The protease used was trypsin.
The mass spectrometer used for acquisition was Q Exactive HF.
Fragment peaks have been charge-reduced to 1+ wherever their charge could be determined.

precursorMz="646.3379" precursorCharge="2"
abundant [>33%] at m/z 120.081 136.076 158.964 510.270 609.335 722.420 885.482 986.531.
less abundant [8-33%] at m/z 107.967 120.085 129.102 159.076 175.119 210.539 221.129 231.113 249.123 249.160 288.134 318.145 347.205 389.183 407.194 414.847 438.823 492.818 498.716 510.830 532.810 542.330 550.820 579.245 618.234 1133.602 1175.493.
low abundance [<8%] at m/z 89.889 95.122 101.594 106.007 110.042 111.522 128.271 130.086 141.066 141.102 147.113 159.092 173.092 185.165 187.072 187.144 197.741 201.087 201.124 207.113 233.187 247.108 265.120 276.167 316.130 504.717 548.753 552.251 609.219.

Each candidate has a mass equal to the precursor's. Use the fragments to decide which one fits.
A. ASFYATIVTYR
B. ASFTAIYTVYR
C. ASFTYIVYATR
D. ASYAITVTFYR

Which one? C, ASFTYIVYATR. Ion types: b and y; matched: 4 for A, 6 for B, 11 for C and 3 for D.

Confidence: very strong, 99%
What each peak is: 120.081 -> Imm-F, 136.076 -> Imm-Y, 141.066 -> b2-H2O+, 159.076 -> b2+, 173.092 -> int AT, 175.119 -> y1+, 221.129 -> int FT-CO, 231.113 -> int FT-H2O, 247.108 -> int TY-H2O, 249.123 -> int FT, 265.120 -> int TY, 276.167 -> y2+, 288.134 -> b3-H2O+, 347.205 -> y3+, 389.183 -> b4-H2O+, 407.194 -> b4+, 510.270 -> y4+, 552.251 -> b5-H2O+, 609.335 -> y5+, 722.420 -> y6+, 885.482 -> y7+, 986.531 -> y8+, 1133.602 -> y9+